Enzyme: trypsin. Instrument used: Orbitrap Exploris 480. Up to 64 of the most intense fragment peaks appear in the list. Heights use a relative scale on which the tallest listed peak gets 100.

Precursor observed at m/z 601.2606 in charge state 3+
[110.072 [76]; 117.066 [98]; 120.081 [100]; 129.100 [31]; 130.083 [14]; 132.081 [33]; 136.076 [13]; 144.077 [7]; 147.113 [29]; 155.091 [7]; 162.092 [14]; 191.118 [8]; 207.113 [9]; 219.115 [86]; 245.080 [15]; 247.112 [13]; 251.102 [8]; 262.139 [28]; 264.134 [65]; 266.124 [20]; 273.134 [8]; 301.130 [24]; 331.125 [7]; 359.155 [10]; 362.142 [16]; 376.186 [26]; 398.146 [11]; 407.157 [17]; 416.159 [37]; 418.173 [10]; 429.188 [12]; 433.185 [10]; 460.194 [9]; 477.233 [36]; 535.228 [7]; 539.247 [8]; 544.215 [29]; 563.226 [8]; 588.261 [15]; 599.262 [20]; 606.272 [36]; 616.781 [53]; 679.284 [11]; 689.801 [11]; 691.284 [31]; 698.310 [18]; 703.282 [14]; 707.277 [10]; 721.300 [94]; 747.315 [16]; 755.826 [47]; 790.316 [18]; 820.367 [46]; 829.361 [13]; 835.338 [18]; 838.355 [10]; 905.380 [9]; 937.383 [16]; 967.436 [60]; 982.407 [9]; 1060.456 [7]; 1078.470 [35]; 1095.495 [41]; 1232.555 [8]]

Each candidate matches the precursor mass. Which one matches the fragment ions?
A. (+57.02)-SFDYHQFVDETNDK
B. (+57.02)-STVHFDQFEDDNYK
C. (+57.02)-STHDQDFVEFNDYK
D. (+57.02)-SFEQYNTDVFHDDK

A fits best. Matching the b and y ions to the spectrum gives 19 for A, 3 for B, 3 for C and 4 for D.

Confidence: 85%
Fragment matches:
ion	m/z
imm H	110.072
a_1	117.066
imm F	120.081
imm Y	136.076
y_1	147.113
y_2	262.139
a_2	264.134
int HQ	266.124
int YH-CO	273.134
int YH	301.130
int TND	331.125
y_3-NH3	359.155
y_3	376.186
b_3	407.157
int DYH	416.159
b_6 2+	418.173
int YHQ	429.188
y_4	477.233
y_9-H2O 2+	539.247
int DYHQ	544.215
int FDYH	563.226
y_5-H2O	588.261
y_5	606.272
y_10 2+	616.781
a_5	679.284
y_11-NH3 2+	689.801
y_11 2+	698.310
b_5	707.277
y_6	721.300
y_12-NH3 2+	747.315
y_12 2+	755.826
y_7	820.367
y_13 2+	829.361
b_6	835.338
y_8	967.436
b_7	982.407
y_9-NH3	1078.470
y_9	1095.495
y_10	1232.555